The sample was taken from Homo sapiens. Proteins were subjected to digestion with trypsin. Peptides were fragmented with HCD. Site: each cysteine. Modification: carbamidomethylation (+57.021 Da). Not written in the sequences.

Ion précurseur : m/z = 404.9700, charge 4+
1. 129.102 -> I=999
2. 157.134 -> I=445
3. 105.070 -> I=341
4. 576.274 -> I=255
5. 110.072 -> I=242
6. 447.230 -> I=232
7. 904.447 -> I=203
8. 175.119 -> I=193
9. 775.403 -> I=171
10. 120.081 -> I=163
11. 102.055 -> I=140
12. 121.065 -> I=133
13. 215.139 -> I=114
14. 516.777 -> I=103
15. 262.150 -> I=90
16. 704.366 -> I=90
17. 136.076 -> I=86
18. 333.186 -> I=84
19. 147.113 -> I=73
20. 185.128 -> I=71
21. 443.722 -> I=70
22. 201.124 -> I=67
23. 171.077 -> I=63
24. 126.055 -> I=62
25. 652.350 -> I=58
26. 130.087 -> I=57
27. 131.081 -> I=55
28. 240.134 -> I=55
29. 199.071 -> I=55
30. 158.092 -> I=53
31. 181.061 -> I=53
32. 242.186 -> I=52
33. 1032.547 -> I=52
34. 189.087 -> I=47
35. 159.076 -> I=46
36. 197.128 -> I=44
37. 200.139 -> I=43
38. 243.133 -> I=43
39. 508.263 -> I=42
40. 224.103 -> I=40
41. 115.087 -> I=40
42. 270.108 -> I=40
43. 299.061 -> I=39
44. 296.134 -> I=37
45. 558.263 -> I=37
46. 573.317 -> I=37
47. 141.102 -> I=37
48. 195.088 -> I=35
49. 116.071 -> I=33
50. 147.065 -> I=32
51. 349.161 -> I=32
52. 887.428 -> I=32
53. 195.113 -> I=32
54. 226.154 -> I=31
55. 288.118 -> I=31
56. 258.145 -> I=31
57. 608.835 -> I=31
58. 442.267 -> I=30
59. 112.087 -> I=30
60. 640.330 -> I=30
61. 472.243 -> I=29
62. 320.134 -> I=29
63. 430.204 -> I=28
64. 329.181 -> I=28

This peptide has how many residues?
Residues: 15.

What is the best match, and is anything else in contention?
ALESALKEAKENASR 0.99

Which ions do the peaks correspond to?
157.13 (a2), 576.27 (y5), 447.23 (y4), 904.45 (y8), 175.12 (y1), 775.40 (y7), 102.06 (imm E), 516.78 (y9^2+), 262.15 (y2), 704.37 (y6), 333.19 (y3), 185.13 (b2), 443.72 (y8-H2O^2+), 652.35 (y12^2+), 158.09 (y1-NH3), 1032.55 (y9), 508.26 (y9-NH3^2+), 270.11 (int. ESA-H2O), 558.26 (y5-H2O), 573.32 (y10^2+), 887.43 (y8-NH3), 288.12 (int. ESA), 608.84 (y11^2+), 442.27 (int. ALKE), 112.09 (imm R-NH3), 472.24 (b5), 430.20 (y4-NH3), 329.18 (int. KEA)

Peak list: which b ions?
b2 and b5.

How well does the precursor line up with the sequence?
-1.3 ppm, based on a calculated m/z of 404.9705.